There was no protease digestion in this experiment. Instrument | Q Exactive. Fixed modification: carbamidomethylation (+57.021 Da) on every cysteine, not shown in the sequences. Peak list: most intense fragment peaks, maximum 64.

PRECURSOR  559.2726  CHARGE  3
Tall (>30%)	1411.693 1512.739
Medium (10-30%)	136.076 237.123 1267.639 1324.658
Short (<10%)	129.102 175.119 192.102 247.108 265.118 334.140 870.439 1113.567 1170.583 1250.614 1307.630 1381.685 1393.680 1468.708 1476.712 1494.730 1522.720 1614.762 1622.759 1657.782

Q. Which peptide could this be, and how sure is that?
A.
- YTSGPGSRISSSSFSR (prob. 99%)

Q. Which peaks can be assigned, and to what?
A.
175.119  y1
870.439  y8
1113.567  y10
1170.583  y11
1267.639  y12
1324.658  y13
1411.693  y14
1512.739  y15
265.118  b2
1250.614  y12-NH3
1307.630  y13-NH3
1393.680  y14-H2O
1494.730  y15-H2O
247.108  b2-H2O
334.140  b3-H2O
237.123  a2
136.076  Imm-Y